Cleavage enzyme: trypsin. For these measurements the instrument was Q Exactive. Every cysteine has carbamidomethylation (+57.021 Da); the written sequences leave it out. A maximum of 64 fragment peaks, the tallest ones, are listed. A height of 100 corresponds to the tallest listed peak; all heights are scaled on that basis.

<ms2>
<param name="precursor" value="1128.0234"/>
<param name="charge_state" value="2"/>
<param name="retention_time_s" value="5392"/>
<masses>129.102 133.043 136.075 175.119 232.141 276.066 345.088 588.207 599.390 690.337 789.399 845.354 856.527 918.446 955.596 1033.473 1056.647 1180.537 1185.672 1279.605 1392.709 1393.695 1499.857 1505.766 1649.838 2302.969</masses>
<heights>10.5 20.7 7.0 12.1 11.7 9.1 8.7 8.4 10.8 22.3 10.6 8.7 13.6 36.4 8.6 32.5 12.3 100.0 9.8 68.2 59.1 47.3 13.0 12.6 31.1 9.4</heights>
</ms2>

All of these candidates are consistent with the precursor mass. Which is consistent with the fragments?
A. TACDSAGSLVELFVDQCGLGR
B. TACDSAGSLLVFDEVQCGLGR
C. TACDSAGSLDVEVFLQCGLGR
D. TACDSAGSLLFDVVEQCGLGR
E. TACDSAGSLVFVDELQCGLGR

Candidate B.

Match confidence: 0.99
Marked peaks:
y10: 1180.537
y11: 1279.605
y12: 1392.709
y8: 918.446
y9: 1033.473
y15: 1649.838
y6: 690.337
C(cam) immonium: 133.043
y13: 1505.766
y1: 175.119
y2: 232.141
y7: 789.399
int. CD: 276.066
b9-H2O: 845.354
b6-H2O: 588.207
Probable second peptide in the scan: LKPPFPANAGLYGCPTTVTNVETVAVSPTILR (3+), giving y5 599.390, y8 856.527, y9 955.596, y10 1056.647